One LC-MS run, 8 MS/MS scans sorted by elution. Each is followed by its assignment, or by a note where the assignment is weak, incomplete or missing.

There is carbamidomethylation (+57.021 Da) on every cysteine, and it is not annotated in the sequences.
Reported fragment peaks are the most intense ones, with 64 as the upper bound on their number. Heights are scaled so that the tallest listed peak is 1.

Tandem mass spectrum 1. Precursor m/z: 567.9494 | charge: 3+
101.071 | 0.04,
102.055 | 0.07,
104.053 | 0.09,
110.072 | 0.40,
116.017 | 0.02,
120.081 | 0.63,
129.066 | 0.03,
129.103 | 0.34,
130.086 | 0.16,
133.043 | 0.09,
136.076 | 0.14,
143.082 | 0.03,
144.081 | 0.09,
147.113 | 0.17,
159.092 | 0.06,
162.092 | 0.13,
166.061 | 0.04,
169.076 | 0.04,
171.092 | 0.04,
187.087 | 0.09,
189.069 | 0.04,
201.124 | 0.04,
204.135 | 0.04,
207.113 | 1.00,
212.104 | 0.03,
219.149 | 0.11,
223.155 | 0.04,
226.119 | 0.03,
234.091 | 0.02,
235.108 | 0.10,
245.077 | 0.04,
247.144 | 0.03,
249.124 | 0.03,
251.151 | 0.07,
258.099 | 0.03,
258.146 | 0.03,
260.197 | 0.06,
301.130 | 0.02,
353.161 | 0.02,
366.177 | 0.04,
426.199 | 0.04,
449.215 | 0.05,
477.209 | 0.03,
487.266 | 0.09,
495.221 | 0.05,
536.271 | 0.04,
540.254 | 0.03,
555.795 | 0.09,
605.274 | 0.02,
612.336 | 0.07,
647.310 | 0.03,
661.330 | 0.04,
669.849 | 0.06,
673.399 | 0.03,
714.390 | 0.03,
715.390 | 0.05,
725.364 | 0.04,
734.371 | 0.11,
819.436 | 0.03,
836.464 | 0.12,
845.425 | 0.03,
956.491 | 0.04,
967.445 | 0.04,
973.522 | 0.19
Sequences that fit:
- SFEDIHHYREQIK (prob. 99%)
Fragment matches: [(147.11, "y1"), (260.20, "y2"), (673.40, "y5"), (836.46, "y6"), (973.52, "y7"), (487.27, "y7 2+"), (555.80, "y8 2+"), (612.34, "y9 2+"), (669.85, "y10 2+"), (734.37, "y11 2+"), (235.11, "b2"), (129.10, "y1-H2O"), (130.09, "y1-NH3"), (819.44, "y6-NH3"), (956.49, "y7-NH3"), (661.33, "y10-NH3 2+"), (725.36, "y11-H2O 2+"), (207.11, "a2"), (223.16, "internal IH-CO"), (245.08, "internal ED"), (251.15, "internal IH"), (301.13, "internal HY"), (366.18, "internal DIH"), (449.22, "internal YRE"), (495.22, "internal EDIH"), (101.07, "imm Q"), (102.06, "imm E"), (110.07, "imm H"), (120.08, "imm F"), (136.08, "imm Y")]

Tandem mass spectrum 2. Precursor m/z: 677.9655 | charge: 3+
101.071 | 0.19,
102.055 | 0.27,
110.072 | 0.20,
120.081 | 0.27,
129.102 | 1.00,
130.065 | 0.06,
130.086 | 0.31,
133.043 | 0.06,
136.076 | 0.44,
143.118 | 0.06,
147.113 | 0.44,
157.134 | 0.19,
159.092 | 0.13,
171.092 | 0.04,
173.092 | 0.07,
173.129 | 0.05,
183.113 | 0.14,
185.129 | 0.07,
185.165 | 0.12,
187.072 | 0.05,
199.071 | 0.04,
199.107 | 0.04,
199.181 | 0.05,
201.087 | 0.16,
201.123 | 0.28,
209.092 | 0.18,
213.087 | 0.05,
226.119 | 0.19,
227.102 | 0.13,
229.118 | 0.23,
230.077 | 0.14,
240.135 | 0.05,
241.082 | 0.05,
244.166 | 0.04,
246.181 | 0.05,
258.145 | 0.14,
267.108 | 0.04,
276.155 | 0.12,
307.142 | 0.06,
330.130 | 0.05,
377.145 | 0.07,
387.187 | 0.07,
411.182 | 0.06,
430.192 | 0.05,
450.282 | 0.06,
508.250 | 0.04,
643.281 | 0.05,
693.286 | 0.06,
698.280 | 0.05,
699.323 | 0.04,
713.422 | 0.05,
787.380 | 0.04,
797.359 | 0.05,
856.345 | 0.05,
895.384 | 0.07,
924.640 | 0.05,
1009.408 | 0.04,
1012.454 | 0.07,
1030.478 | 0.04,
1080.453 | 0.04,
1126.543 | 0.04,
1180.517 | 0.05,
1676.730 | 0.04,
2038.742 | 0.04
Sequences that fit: none found

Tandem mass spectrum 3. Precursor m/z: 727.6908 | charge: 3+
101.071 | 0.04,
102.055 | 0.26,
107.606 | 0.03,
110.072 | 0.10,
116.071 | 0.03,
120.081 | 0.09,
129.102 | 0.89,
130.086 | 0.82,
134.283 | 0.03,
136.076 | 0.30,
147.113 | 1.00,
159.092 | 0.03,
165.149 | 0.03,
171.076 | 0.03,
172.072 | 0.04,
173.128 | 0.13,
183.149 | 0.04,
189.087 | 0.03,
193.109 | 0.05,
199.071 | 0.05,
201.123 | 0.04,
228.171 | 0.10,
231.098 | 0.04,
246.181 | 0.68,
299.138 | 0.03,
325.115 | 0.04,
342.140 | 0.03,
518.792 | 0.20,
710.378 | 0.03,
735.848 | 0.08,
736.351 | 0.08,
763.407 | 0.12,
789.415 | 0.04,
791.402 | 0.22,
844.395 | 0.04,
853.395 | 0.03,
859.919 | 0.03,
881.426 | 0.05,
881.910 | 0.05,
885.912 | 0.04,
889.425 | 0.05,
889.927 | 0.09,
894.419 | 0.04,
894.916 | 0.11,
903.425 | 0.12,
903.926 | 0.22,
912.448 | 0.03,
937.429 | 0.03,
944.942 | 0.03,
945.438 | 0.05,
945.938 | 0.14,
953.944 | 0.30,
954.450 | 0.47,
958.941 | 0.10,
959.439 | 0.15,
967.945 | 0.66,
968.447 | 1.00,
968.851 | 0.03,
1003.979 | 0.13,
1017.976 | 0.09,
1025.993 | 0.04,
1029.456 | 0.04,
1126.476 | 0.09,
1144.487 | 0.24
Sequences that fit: unidentified

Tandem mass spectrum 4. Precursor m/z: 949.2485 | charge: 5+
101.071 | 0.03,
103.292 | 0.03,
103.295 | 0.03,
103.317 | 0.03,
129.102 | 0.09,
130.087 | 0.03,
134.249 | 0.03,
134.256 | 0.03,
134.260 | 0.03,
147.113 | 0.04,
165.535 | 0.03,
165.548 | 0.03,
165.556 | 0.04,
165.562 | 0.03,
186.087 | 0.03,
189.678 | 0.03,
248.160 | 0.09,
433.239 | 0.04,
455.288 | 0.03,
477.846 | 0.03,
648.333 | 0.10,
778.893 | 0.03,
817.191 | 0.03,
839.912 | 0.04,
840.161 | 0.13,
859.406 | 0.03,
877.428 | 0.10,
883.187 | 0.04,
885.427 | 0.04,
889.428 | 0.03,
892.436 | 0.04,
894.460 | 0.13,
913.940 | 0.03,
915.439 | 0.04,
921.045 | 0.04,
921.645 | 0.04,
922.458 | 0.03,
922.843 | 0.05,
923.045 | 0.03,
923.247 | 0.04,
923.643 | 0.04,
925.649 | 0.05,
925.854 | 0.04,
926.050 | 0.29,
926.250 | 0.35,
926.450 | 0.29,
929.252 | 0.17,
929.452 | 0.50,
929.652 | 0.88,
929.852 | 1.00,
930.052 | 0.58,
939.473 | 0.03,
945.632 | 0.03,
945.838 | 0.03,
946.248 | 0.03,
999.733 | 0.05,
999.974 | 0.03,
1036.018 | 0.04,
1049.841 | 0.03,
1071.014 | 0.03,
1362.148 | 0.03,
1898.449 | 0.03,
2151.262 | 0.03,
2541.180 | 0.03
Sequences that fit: unassigned

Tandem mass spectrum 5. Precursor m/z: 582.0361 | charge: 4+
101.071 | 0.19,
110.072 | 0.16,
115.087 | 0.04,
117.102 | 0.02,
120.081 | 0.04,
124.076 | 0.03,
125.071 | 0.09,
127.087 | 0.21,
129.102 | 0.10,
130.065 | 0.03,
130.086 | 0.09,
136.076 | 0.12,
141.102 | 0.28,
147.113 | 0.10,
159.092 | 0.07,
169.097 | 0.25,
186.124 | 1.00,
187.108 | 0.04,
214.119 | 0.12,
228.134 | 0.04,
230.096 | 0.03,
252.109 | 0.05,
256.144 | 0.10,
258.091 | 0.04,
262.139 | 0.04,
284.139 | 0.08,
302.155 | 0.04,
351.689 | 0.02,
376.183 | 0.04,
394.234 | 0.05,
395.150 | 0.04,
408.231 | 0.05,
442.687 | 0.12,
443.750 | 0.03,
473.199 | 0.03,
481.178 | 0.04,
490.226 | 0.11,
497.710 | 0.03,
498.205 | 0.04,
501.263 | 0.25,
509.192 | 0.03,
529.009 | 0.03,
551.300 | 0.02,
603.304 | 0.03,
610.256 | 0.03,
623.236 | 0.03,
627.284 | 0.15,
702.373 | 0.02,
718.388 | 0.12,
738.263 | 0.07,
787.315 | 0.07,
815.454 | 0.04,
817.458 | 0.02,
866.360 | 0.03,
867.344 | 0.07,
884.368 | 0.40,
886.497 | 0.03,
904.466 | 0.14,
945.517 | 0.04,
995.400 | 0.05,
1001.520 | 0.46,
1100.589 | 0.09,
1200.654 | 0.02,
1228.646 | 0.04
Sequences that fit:
- NVPWYRVLADVQPCHNNDK (prob. 90%)
Fragment matches: [(147.11, "y1"), (262.14, "y2"), (376.18, "y3"), (490.23, "y4"), (627.28, "y5"), (787.32, "y6"), (884.37, "y7"), (442.69, "y7 2+"), (214.12, "b2"), (129.10, "y1-H2O"), (130.09, "y1-NH3"), (473.20, "y4-NH3"), (610.26, "y5-NH3"), (866.36, "y7-H2O"), (867.34, "y7-NH3"), (995.40, "y8-NH3"), (497.71, "y8-H2O 2+"), (498.21, "y8-NH3 2+"), (186.12, "a2"), (228.13, "internal VQ"), (230.10, "internal PC-CO"), (252.11, "internal HN"), (256.14, "internal PW-CO"), (258.09, "internal PC"), (284.14, "internal PW"), (395.15, "internal PCH"), (481.18, "internal HNND"), (509.19, "internal PCHN"), (603.30, "internal PWYR"), (623.24, "internal PCHNN"), (702.37, "internal PWYRV"), (738.26, "internal PCHNND"), (815.45, "internal PWYRVL"), (101.07, "imm Q"), (110.07, "imm H"), (136.08, "imm Y"), (159.09, "imm W")]

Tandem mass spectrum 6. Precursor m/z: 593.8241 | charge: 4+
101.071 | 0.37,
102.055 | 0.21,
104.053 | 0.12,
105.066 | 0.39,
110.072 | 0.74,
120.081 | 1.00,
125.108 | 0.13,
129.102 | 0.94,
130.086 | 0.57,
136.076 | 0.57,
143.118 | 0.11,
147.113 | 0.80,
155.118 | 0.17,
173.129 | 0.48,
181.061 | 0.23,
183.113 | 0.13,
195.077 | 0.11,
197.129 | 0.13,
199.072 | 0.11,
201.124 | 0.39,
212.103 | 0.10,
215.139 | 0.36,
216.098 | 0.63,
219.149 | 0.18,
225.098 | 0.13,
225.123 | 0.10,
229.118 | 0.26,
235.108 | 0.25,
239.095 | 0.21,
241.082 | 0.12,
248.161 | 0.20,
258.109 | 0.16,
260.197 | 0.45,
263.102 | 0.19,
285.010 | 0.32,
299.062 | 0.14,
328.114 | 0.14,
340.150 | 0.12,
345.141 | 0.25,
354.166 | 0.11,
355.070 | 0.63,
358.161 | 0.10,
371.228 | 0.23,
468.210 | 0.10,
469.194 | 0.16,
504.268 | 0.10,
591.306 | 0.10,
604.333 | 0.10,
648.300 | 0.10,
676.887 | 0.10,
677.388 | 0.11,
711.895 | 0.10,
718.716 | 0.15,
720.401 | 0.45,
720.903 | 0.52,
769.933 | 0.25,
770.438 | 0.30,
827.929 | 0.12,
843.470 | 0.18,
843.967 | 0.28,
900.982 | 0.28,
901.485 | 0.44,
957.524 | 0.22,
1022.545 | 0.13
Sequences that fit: none found

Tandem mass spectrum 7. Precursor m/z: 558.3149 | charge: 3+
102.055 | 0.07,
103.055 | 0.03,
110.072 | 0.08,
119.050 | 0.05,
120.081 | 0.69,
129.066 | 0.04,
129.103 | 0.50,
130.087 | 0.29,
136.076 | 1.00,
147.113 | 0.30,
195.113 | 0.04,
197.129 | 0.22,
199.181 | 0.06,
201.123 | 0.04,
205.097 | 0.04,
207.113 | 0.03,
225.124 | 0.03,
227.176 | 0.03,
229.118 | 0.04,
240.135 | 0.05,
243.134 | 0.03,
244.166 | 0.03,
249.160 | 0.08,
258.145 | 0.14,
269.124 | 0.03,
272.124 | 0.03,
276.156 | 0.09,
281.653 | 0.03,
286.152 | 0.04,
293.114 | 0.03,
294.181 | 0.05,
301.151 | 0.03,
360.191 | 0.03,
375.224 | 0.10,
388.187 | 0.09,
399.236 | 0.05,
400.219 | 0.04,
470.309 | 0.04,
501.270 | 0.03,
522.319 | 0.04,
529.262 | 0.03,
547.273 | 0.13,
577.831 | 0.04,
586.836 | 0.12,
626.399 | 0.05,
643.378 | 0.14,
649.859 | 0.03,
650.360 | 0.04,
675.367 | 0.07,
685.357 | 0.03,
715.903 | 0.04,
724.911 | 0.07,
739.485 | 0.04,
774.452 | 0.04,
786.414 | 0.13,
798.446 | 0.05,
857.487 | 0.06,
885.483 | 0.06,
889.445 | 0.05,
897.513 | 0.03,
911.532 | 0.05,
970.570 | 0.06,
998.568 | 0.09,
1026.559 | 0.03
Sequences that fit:
- (-17.03)-QLYLERVLKGDVEK (prob. 99%)
Fragment matches: [(147.11, "y1"), (276.16, "y2"), (375.22, "y3"), (547.27, "y5"), (675.37, "y6"), (522.32, "y9 2+"), (586.84, "y10 2+"), (643.38, "y11 2+"), (724.91, "y12 2+"), (225.12, "b2"), (388.19, "b3"), (501.27, "b4"), (786.41, "b6"), (885.48, "b7"), (998.57, "b8"), (649.86, "b11 2+"), (129.10, "y1-H2O"), (130.09, "y1-NH3"), (258.15, "y2-H2O"), (529.26, "y5-H2O"), (577.83, "y10-H2O 2+"), (715.90, "y12-H2O 2+"), (207.11, "b2-H2O"), (197.13, "a2"), (360.19, "a3"), (857.49, "a7"), (970.57, "a8"), (201.12, "internal VE-CO"), (229.12, "internal VE"), (243.13, "internal LE"), (272.12, "internal GDV"), (286.15, "internal ER"), (301.15, "internal KGD"), (399.24, "internal LER"), (400.22, "internal KGDV"), (102.06, "imm E"), (136.08, "imm Y"), (650.36, "b11 2+ isotope")]

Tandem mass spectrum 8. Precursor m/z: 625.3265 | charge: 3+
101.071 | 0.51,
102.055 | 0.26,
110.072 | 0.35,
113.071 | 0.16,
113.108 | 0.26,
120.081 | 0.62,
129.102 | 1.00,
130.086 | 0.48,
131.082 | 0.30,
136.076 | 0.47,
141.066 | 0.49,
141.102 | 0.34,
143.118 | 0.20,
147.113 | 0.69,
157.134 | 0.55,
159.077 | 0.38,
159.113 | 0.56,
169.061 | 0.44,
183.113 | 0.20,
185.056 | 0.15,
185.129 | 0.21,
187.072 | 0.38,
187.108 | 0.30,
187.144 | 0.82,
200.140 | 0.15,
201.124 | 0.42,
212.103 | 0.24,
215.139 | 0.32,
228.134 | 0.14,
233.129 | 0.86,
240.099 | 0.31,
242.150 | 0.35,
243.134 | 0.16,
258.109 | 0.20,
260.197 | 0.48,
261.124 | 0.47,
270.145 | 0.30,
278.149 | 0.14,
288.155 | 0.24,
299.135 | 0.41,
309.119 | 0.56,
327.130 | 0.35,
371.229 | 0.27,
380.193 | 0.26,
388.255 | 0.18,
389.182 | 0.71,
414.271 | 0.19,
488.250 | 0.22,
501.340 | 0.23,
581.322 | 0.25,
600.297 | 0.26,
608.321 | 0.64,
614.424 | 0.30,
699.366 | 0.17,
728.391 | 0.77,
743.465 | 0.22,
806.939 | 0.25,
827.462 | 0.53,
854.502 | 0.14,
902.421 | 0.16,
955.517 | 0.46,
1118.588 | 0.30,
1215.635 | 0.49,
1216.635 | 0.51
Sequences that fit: unassigned
Some peaks fit a peptide that may have been co-isolated: EGASVTLPYQVFFMRK/3 at m/z 624.99, with y1 147.11, b2 187.07, b3 258.11, y4 581.32, y5 728.39, y6 827.46, y7 955.52, y8 1118.59, y9 1215.64

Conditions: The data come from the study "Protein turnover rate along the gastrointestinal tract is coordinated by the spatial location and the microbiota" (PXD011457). The sample derives from Mus musculus. Enzyme used for proteolysis: trypsin. The fragmentation method was HCD.